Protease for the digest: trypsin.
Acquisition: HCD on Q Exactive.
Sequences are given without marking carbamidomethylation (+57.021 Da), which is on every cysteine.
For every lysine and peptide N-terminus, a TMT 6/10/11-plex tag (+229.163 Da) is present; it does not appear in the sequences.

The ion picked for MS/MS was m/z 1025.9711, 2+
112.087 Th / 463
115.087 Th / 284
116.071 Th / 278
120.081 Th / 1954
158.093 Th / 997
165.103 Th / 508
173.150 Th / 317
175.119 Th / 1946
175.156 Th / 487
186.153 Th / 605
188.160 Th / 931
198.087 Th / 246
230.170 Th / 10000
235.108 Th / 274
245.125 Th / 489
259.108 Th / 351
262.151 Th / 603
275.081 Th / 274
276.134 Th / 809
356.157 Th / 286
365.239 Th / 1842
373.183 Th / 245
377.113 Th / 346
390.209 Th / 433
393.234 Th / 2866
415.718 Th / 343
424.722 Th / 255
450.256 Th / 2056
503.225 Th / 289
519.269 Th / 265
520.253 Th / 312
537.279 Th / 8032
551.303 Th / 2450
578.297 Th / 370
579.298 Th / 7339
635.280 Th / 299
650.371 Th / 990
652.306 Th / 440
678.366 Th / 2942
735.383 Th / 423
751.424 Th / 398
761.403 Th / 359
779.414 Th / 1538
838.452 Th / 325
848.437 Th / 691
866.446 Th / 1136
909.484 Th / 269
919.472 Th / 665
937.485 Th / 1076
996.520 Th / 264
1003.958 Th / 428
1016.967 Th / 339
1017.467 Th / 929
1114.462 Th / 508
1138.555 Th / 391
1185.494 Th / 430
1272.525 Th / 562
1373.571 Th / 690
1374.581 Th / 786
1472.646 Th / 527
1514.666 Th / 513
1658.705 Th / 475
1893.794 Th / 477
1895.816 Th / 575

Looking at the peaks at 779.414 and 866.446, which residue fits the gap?
The two peaks differ by 87.032; this matches serine (S), residue mass 87.032.

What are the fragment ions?
175.119 [y(1)], 262.151 [y(2)], 390.209 [y(3)], 537.279 [y(4)], 652.306 [y(5)], 1114.462 [y(9)], 1185.494 [y(10)], 1272.525 [y(11)], 1373.571 [y(12)], 1472.646 [y(13)], 1658.705 [y(15)], 393.234 [b(1)], 450.256 [b(2)], 579.298 [b(3)], 678.366 [b(4)], 779.414 [b(5)], 866.446 [b(6)], 937.485 [b(7)], 1138.555 [b(9)], 1514.666 [b(12)], 158.093 [y(1)-NH3], 245.125 [y(2)-NH3], 373.183 [y(3)-NH3], 519.269 [y(4)-H2O], 520.253 [y(4)-NH3], 635.280 [y(5)-NH3], 761.403 [b(5)-H2O], 848.437 [b(6)-H2O], 919.472 [b(7)-H2O], 365.239 [a(1)], 551.303 [a(3)], 650.371 [a(4)], 751.424 [a(5)], 838.452 [a(6)], 909.484 [a(7)], 1016.967 [p-H2O^2], 1017.467 [p-NH3^2], 275.081 [internal-NC], 276.134 [internal-FQ], 377.113 [internal-CTD], 112.087 [imm. R-NH3], 120.081 [imm. F], 230.170 [cleaved tag], 1374.581 [y(12) isotope]

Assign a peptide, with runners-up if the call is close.
YGEVTSASNCTDFQSR
ID confidence: near certain